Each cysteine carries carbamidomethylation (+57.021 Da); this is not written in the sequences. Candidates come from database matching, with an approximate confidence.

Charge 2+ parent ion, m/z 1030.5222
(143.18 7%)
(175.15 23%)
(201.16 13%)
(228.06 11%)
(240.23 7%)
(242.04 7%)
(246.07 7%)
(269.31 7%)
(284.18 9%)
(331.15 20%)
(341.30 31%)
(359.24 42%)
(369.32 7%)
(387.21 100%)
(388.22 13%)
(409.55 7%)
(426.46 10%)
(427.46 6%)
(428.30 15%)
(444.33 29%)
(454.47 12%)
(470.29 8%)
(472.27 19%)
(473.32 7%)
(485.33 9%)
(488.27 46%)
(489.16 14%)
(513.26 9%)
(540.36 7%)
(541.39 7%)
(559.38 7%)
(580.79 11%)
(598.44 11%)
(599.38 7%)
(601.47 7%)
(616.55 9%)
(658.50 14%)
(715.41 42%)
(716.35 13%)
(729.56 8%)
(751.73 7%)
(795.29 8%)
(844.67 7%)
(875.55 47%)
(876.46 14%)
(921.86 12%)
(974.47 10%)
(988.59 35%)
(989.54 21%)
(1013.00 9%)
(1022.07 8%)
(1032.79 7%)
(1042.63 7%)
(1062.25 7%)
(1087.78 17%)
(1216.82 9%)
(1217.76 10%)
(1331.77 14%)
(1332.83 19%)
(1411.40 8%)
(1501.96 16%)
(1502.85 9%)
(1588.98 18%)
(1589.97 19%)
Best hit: ISTGISGLDEVLCGGLTPDR
Match probability: 0.99
Modifications: only the fixed ones | Chemical formula: C86H146N24O32S | Theoretical neutral mass: 2059.0256 Da | Error: +2.1 ppm | Share of listed intensity explained: 78% | Cleavages seen: 17 of 19 | Measured neutral mass: 2059.030 Da | Order not fixed by the main ion series: T3-G4, P18-D19
Ions assigned: 175.15 -> y1 | 387.21 -> y3 | 488.27 -> y4 | 601.47 -> y5 | 658.50 -> y6 | 715.41 -> y7 | 875.55 -> y8 | 988.59 -> y9 | 1087.78 -> y10 | 1216.82 -> y11 | 1331.77 -> y12 | 1501.96 -> y14 | 751.73 -> y14^2 | 1588.98 -> y15 | 795.29 -> y15^2 | 974.47 -> y19^2 | 201.16 -> b2 | 359.24 -> b4 | 472.27 -> b5 | 559.38 -> b6 | 616.55 -> b7 | 729.56 -> b8 | 844.67 -> b9 | 369.32 -> y3-18 | 470.29 -> y4-18 | 284.18 -> b3-18 | 341.30 -> b4-18 | 454.47 -> b5-18 | 541.39 -> b6-18 | 598.44 -> b7-18 | 331.15 -> a4 | 444.33 -> a5 | 388.22 -> y3 isotope | 473.32 -> b5 isotope | 489.16 -> y4 isotope | 716.35 -> y7 isotope | 876.46 -> y8 isotope | 989.54 -> y9 isotope | 1502.85 -> y14 isotope | 1589.97 -> y15 isotope

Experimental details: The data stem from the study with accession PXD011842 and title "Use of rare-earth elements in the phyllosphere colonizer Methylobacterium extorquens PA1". The sample material stems from Methylorubrum extorquens PA1. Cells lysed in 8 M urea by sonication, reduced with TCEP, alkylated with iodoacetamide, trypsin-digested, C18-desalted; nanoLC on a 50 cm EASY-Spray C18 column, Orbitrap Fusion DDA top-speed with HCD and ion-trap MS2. Conditions of this sample: strain: PA1; material: bacterial cells. Enzyme used for proteolysis: trypsin. The mass spectrometer used was Orbitrap Fusion, with HCD as the fragmentation method. Fragment m/z values are accurate only to about 0.5.